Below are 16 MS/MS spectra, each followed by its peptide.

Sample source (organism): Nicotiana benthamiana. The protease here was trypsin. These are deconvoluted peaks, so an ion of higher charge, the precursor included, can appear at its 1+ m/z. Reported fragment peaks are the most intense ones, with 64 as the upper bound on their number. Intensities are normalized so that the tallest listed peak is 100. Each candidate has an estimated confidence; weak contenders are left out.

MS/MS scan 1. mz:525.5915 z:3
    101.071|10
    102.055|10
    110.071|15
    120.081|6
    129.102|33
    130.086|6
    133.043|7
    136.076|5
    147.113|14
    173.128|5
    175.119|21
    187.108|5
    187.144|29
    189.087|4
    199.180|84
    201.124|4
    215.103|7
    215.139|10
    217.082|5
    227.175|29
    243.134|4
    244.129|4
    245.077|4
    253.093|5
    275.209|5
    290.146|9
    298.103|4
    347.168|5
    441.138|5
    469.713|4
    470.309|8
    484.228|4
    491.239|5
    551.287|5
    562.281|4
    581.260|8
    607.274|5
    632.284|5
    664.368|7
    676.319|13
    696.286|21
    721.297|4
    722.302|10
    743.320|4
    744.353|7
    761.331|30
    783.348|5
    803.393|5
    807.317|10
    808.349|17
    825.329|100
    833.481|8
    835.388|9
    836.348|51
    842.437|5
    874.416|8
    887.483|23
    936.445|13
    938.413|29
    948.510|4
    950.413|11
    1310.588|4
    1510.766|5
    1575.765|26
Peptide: M[Oxidation]HLQEQQLEM[Oxidation]KK, 0.90
Ions assigned: 129.102 y1-H2O+ | 110.071 imm H | 147.113 y1+ | 102.055 imm E | 101.071 imm Q | 664.368 y5+ | 130.086 y1-NH3+ | 551.287 y4+ | 783.348 b6+ | 275.209 y2+

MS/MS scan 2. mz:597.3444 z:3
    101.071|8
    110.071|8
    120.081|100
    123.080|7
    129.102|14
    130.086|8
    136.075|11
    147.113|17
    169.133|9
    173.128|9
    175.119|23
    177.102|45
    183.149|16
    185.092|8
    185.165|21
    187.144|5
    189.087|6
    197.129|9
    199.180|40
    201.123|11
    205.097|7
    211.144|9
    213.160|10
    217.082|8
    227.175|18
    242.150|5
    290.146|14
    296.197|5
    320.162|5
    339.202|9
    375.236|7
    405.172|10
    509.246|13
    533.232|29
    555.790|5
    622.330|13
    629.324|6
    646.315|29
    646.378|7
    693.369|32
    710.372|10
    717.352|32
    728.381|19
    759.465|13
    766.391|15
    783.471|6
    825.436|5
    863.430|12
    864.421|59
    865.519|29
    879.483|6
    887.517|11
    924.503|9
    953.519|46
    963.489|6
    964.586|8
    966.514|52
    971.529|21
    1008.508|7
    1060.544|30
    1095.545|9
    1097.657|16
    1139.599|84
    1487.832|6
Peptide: HNSGILAPLQLSDALIK, 0.90
Ions assigned: 693.369 b7+ | 147.113 y1+ | 1097.657 y10+ | 129.102 y1-H2O+ | 622.330 b6+ | 509.246 b5+ | 759.465 y7+ | 887.517 y8+ | 110.071 imm H | 130.086 y1-NH3+ | 101.071 imm Q | 646.378 y6+ | 187.144 y3++

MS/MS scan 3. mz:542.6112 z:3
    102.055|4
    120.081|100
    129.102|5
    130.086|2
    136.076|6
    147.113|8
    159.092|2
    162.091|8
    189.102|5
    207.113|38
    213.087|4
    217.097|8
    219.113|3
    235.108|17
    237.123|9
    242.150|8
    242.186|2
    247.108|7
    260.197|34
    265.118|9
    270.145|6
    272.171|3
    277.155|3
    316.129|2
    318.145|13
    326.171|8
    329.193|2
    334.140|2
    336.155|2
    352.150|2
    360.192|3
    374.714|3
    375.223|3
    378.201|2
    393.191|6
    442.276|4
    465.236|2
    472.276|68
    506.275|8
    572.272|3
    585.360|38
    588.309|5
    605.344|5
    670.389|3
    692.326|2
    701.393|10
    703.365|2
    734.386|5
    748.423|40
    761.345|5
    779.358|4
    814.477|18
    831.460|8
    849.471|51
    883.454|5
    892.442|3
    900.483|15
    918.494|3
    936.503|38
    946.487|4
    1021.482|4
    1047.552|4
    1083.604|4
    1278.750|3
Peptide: KFDSDVSLEVIAM[Oxidation]R, 0.90
Ions assigned: 120.081 imm F | 506.275 y4+ | 393.191 y3+ | 605.344 y5+ | 734.386 y6+ | 761.345 b7-H2O+ | 1021.482 b9+ | 779.358 b7+ | 442.276 y4-CH4SO+ | 102.055 imm E | 670.389 y6-CH4SO+ | 892.442 b8+ | 692.326 b6+ | 329.193 y3-CH4SO+

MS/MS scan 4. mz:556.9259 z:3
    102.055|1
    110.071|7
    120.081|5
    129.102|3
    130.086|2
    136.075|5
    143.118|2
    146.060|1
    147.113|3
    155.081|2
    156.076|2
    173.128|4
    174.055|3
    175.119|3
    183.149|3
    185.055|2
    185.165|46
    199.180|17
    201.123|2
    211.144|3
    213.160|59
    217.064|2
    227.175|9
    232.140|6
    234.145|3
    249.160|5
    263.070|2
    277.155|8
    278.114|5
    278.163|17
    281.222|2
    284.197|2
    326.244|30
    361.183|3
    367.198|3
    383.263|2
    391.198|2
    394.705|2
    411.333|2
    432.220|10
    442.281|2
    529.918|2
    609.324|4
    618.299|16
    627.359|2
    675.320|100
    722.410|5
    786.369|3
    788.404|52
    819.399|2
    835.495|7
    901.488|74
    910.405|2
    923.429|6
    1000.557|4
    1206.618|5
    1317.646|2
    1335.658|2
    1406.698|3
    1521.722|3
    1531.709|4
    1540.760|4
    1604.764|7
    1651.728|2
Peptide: M[Oxidation]DAEGLLHYIM[Oxidation]ESK, 0.90
Ions assigned: 110.071 imm H | 923.429 y7+ | 1206.618 y10+ | 136.075 imm Y | 129.102 y1-H2O+ | 786.369 y6+ | 147.113 y1+ | 1521.722 y13+ | 234.145 y2+ | 1406.698 y12+ | 1335.658 y11+ | 1317.646 y11-H2O+ | 263.070 b2+ | 130.086 y1-NH3+ | 819.399 b8-CH4SO+ | 102.055 imm E

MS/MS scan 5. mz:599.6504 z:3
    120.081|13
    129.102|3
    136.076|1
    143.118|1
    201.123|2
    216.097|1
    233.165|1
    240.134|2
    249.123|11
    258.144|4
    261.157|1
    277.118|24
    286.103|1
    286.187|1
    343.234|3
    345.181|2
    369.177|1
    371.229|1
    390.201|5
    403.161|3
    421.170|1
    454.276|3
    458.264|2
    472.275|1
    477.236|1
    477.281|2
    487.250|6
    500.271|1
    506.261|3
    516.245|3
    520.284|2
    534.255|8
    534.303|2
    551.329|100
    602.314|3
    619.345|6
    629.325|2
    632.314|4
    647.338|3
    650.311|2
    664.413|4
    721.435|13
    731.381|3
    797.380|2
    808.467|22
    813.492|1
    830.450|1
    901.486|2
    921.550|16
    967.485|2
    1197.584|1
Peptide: KFGGNQVVAVFYPENK, 0.90
Ions assigned: 120.081 imm F | 487.250 y4+ | 390.201 y3+ | 632.314 b6+ | 647.338 y11++ | 129.102 y1-H2O+ | 731.381 b7+ | 797.380 y6+ | 967.485 y8+ | 901.486 b9+ | 650.311 y5+ | 136.076 imm Y | 261.157 y2+ | 830.450 b8+

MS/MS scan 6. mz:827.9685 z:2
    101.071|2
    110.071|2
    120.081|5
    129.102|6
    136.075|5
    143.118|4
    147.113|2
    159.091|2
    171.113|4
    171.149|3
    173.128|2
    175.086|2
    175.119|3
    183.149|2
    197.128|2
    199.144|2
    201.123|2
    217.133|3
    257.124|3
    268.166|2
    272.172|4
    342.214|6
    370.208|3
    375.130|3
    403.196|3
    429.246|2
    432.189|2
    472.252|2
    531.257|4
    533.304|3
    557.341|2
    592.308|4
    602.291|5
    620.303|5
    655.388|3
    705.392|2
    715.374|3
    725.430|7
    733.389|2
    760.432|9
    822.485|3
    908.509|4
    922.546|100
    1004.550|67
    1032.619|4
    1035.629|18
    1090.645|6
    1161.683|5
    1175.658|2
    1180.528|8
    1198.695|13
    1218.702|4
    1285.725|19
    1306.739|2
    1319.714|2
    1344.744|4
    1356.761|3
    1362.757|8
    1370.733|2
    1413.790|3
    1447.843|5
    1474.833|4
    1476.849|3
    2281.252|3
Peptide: GIAGASYIPAVQAALPR, 0.99
Ions assigned: 922.546 y9+ | 1285.725 y12+ | 1035.629 y10+ | 1198.695 y11+ | 342.214 a5+ | 602.291 b7-H2O+ | 136.075 imm Y | 620.303 b7+ | 143.118 a2+ | 171.113 b2+ | 592.308 a7+ | 272.172 y2+ | 715.374 b8-H2O+ | 175.119 y1+ | 1356.761 y13+ | 1413.790 y14+ | 655.388 y6+ | 370.208 b5+ | 733.389 b8+ | 101.071 imm Q | 705.392 a8+ | 268.166 PAV internal

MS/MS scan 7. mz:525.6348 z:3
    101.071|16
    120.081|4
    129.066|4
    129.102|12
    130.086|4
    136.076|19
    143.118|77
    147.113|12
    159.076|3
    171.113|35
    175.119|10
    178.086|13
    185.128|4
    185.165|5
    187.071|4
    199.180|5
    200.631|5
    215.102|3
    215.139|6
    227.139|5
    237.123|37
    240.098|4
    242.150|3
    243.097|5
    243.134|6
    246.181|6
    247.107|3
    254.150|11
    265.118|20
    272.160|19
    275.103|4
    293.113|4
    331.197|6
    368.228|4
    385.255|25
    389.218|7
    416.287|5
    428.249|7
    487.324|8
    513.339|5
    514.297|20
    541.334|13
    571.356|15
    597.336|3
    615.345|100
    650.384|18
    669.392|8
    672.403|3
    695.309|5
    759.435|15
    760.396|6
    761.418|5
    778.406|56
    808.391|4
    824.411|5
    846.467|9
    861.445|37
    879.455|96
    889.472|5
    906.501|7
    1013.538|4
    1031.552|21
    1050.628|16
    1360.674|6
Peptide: KTTPIQQQYAAVVK, 0.90
Ions assigned: 136.076 imm Y | 650.384 y6+ | 101.071 imm Q | 541.334 b5+ | 147.113 y1+ | 129.102 y1-H2O+ | 669.392 b6+ | 487.324 y5+ | 906.501 y8+ | 428.249 b4+ | 331.197 b3+ | 246.181 y2+ | 513.339 a5+ | 889.472 y8-NH3+ | 761.418 y7-NH3+ | 416.287 y4+ | 130.086 y1-NH3+

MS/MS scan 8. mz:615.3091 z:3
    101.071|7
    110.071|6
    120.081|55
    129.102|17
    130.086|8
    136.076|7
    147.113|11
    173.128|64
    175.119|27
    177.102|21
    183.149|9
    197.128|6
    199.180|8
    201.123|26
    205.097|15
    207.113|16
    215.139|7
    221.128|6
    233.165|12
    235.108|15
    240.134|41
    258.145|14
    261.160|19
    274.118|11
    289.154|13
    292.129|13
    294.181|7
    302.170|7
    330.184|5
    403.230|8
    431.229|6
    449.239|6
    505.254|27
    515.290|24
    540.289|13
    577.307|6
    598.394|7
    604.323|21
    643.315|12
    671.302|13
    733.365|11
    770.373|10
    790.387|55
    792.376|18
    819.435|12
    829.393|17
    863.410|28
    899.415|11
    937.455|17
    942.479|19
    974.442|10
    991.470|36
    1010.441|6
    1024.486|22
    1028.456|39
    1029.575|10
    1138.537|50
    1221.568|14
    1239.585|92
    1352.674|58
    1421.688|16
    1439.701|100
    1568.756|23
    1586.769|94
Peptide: GSIFSITFQADHHLDR, 0.99
Ions assigned: 1439.701 y12+ | 1586.769 y13+ | 1239.585 y10+ | 173.128 SI-CO internal | 1352.674 y11+ | 120.081 imm F | 1138.537 y9+ | 240.134 b3-H2O+ | 991.470 y8+ | 863.410 y7+ | 175.119 y1+ | 201.123 SI internal | 1568.756 y13-H2O+ | 261.160 IF internal | 792.376 y6+ | 207.113 FS-CO internal | 1421.688 y12-H2O+ | 235.108 FS internal | 258.145 b3+ | 1221.568 y10-H2O+ | 540.289 y4+ | 233.165 IF-CO internal | 974.442 y8-NH3+ | 403.230 y3+ | 101.071 imm Q | 302.170 SIT internal | 215.139 IT internal | 110.071 imm H | 197.128 IT-H2O internal | 449.239 FSIT internal

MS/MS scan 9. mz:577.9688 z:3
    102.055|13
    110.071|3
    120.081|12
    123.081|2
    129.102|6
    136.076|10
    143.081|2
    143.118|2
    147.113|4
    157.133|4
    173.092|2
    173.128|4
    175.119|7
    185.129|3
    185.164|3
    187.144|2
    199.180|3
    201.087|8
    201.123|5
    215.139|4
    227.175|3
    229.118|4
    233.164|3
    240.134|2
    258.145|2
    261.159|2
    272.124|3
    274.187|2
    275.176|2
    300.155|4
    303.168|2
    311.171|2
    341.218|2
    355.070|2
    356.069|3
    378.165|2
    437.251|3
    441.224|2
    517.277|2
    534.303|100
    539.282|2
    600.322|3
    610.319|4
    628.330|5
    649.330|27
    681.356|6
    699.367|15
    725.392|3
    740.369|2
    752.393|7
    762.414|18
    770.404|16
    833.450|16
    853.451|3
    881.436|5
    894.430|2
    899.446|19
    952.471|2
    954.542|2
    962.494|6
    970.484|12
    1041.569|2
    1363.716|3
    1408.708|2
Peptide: EKIDAAAAEALDPYVR, 0.99
Ions assigned: 534.303 y4+ | 649.330 y5+ | 899.446 b9+ | 762.414 y6+ | 770.404 b8+ | 833.450 y7+ | 699.367 b7+ | 102.055 a1+ | 970.484 b10+ | 136.076 imm Y | 201.087 AE internal | 752.393 b8-H2O+ | 175.119 y1+ | 962.494 y8+ | 681.356 b7-H2O+ | 628.330 b6+ | 881.436 b9-H2O+ | 201.123 ID-CO internal | 610.319 b6-H2O+ | 300.155 IDA internal | 157.133 AL-CO internal | 229.118 ID internal | 272.124 AAE internal | 437.251 y3+ | 185.129 AL internal | 173.092 AE-CO internal | 143.081 AA internal | 240.134 b2-H2O+ | 952.471 b10-H2O+ | 258.145 b2+ | 539.282 b5-H2O+ | 274.187 y2+ | 441.224 b9-H2O++

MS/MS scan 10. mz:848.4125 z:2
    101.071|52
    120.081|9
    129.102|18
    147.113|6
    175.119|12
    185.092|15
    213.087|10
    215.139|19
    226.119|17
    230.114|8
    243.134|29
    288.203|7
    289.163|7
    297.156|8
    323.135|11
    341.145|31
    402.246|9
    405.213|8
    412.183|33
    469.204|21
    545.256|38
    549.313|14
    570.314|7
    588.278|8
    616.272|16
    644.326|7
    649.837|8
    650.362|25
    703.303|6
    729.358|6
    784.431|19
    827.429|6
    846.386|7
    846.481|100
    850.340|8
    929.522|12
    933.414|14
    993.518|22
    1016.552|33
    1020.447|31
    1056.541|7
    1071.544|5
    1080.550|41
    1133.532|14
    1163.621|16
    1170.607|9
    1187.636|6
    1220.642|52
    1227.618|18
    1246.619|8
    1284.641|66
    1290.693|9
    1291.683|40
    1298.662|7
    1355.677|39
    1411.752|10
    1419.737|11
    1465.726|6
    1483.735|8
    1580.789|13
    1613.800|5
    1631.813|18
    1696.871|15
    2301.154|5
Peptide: DPQAGFSM[Oxidation]PVTFLNR, 0.99
Ions assigned: 846.481 y7+ | 1284.641 y11+ | 101.071 imm Q | 1220.642 y11-CH4SO+ | 1080.550 y9+ | 1291.683 y12-CH4SO+ | 1355.677 y12+ | 1016.552 y9-CH4SO+ | 412.183 b4+ | 341.145 b3+ | 650.362 y5+ | 993.518 y8+ | 469.204 b5+ | 1227.618 y10+ | 226.119 PQ internal | 1163.621 y10-CH4SO+ | 616.272 b6+ | 185.092 a2+ | 549.313 y4+ | 1580.789 y14+ | 929.522 y8-CH4SO+ | 175.119 y1+ | 323.135 b3-H2O+ | 1419.737 y13-CH4SO+ | 213.087 b2+ | 120.081 imm F | 402.246 y3+ | 588.278 a6+ | 1483.735 y13+ | 297.156 PQA internal | 850.340 b8+ | 289.163 y2+ | 1465.726 y13-H2O+ | 703.303 b7+

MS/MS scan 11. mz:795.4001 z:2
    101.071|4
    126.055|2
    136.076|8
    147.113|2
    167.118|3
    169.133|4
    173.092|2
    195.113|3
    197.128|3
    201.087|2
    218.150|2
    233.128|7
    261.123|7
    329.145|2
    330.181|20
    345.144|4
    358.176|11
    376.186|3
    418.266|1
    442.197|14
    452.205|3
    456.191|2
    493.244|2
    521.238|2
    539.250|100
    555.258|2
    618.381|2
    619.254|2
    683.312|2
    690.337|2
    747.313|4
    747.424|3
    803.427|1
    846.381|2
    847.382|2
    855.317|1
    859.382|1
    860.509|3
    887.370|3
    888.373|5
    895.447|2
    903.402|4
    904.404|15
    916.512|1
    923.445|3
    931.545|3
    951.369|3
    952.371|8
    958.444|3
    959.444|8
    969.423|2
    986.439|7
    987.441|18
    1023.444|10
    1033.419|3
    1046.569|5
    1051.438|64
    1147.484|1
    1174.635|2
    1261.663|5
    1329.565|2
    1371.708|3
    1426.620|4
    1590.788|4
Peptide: AEQSQDALESLTVAK, 0.90
Ions assigned: 1261.663 y12+ | 1046.569 y10+ | 101.071 imm Q | 1371.708 y13-H2O+ | 860.509 y8+ | 931.545 y9+ | 747.424 y7+ | 218.150 y2+ | 201.087 b2+ | 618.381 y6+ | 173.092 a2+ | 1174.635 y11+ | 329.145 b3+ | 147.113 y1+ | 418.266 y4+

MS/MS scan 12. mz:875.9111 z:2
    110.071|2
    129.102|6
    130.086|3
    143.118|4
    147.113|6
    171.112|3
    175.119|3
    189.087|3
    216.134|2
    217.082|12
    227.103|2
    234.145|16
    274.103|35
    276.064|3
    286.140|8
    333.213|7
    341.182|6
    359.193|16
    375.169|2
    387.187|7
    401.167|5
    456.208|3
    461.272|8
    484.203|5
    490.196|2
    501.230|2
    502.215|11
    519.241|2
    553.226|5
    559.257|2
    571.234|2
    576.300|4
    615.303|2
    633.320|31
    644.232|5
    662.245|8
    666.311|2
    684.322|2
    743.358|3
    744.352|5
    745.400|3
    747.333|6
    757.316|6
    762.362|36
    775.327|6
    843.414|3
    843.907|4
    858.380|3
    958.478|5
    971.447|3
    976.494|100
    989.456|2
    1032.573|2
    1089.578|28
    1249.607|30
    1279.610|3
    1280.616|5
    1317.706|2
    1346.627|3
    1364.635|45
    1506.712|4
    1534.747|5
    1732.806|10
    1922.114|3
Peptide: TDGLDC[Carbamidomethyl]ITLEGDQVSK, 0.99
Ions assigned: 976.494 y9+ | 1364.635 y12+ | 762.362 y7+ | 274.103 b3+ | 633.320 y6+ | 1249.607 y11+ | 1089.578 y10+ | 234.145 y2+ | 359.193 a4+ | 217.082 b2+ | 502.215 b5+ | 461.272 y4+ | 662.245 b6+ | 286.140 DGL internal | 387.187 b4+ | 333.213 y3+ | 775.327 b7+ | 757.316 b7-H2O+ | 747.333 a7+ | 147.113 y1+ | 129.102 y1-H2O+ | 484.203 b5-H2O+ | 744.352 y7-H2O+ | 644.232 b6-H2O+ | 958.478 y9-H2O+ | 401.167 DGLD internal | 1534.747 y14+ | 576.300 y5+ | 143.118 GL-CO internal | 189.087 a2+ | 1346.627 y12-H2O+ | 276.064 DC[Carbamidomethyl] internal | 130.086 y1-NH3+ | 171.112 GL internal | 971.447 b9-H2O+ | 216.134 y2-H2O+ | 490.196 DC[Carbamidomethyl]IT internal | 989.456 b9+ | 615.303 y6-H2O+ | 375.169 C[Carbamidomethyl]IT internal

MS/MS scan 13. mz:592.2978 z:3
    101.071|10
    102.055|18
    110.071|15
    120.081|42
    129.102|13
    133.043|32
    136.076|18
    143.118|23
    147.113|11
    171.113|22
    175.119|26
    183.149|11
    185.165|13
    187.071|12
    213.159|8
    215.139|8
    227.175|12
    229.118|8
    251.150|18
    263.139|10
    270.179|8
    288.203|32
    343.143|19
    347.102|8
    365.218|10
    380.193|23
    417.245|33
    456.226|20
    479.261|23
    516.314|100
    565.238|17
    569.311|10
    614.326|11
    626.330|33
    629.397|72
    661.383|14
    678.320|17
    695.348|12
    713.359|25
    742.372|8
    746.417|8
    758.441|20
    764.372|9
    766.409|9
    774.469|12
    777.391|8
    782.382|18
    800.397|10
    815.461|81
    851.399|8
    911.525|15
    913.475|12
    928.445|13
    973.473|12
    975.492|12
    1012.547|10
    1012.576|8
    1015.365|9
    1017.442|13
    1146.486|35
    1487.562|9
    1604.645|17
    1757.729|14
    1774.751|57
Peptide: IHEVFSSC[Carbamidomethyl]GEIVEIR, 0.99
Ions assigned: 516.314 y4+ | 815.461 y7+ | 629.397 y5+ | 120.081 imm F | 1146.486 b10+ | 626.330 b5+ | 417.245 y3+ | 133.043 imm C(cam) | 288.203 y2+ | 175.119 y1+ | 713.359 b6+ | 479.261 b4+ | 380.193 b3+ | 758.441 y6+ | 102.055 imm E | 251.150 b2+ | 782.382 b7-H2O+ | 110.071 imm H | 185.165 IV-CO internal | 1017.442 b9+ | 187.071 GE internal | 695.348 b6-H2O+ | 975.492 y8+ | 800.397 b7+ | 229.118 EV internal | 213.159 IV internal | 347.102 C[Carbamidomethyl]GE internal

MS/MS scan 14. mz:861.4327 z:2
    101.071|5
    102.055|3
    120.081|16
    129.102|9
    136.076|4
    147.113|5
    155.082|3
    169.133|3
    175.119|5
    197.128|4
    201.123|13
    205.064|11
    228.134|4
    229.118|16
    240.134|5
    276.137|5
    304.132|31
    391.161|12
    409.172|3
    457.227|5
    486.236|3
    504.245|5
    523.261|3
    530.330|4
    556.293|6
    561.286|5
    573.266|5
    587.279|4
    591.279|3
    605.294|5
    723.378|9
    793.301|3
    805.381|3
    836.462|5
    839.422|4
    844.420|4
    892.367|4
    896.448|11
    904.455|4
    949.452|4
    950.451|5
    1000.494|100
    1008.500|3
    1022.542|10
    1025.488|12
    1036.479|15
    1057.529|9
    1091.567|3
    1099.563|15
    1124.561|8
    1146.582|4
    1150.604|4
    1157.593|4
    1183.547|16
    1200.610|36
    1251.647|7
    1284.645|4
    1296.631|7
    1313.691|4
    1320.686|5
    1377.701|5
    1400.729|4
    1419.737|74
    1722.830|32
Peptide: SSFSITVPEEDLEIR, 0.99
Ions assigned: 1000.494 y8+ | 1200.610 y10+ | 304.132 b3-H2O+ | 120.081 imm F | 1099.563 y9+ | 391.161 b4-H2O+ | 504.245 b5-H2O+ | 605.294 b6-H2O+ | 175.119 y1+ | 1400.729 y12+ | 1313.691 y11+ | 530.330 y4+ | 409.172 b4+ | 102.055 imm E

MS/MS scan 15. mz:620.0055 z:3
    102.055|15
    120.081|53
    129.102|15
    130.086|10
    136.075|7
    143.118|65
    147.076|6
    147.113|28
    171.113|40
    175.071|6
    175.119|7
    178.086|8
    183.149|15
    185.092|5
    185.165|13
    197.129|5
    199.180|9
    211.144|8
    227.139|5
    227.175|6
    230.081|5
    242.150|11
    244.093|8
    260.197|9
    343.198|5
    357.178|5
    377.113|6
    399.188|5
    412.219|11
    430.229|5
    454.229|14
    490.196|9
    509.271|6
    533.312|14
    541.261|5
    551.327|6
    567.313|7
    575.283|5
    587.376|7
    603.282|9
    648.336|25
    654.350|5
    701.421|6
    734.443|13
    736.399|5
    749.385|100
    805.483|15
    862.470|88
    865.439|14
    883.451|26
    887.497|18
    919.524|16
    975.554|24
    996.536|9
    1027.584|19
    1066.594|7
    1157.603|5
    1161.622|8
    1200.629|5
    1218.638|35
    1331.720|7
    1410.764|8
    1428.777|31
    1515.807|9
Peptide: AVATSPIGGEILTDC[Carbamidomethyl]LIK, 0.99
Ions assigned: 749.385 y6+ | 862.470 y7+ | 143.118 a2+ | 171.113 b2+ | 1218.638 y11+ | 1428.777 y13+ | 147.113 y1+ | 883.451 b10+ | 648.336 y5+ | 975.554 y8+ | 129.102 y1-H2O+ | 183.149 PI-CO internal | 102.055 imm E | 533.312 y4+ | 865.439 b10-H2O+ | 454.229 PIGGE internal | 412.219 b5-H2O+ | 242.150 b3+ | 130.086 y1-NH3+ | 260.197 y2+ | 1515.807 y14+ | 199.180 IL-CO internal | 996.536 b11+ | 490.196 LTDC[Carbamidomethyl] internal | 211.144 PI internal | 1161.622 y10+ | 1410.764 y13-H2O+ | 244.093 GGE internal | 567.313 PIGGEI internal | 1331.720 y12+ | 377.113 TDC[Carbamidomethyl] internal | 227.175 IL internal | 509.271 b6-H2O+ | 343.198 b4+ | 430.229 b5+ | 357.178 ATSP internal | 185.092 SP internal | 736.399 b9-H2O+ | 1200.629 y11-H2O+

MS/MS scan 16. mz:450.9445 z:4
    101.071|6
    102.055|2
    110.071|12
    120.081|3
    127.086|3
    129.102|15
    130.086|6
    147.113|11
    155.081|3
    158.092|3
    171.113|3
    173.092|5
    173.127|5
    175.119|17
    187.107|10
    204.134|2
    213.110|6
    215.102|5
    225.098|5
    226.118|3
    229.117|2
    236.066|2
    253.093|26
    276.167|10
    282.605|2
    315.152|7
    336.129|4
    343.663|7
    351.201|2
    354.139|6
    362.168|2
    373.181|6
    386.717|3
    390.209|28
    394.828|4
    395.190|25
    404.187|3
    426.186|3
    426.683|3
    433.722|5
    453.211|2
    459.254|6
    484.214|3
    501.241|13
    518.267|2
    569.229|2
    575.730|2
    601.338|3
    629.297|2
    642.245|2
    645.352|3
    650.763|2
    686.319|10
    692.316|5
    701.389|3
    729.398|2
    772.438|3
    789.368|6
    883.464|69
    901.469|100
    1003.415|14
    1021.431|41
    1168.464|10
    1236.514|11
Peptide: DHTVSATHGDM[Oxidation]DQNTR, 0.99
Ions assigned: 1021.431 b10+ | 390.209 y3+ | 253.093 b2+ | 175.119 y1+ | 1003.415 b10-H2O+ | 501.241 y4-NH3+ | 110.071 imm H | 1168.464 b11+ | 276.167 y2+ | 373.181 y3-NH3+ | 354.139 b3+ | 101.071 imm Q | 225.098 a2+ | 336.129 b3-H2O+ | 158.092 y1-NH3+ | 642.245 b12++ | 518.267 y4+ | 453.211 b4+ | 575.730 b11-H2O++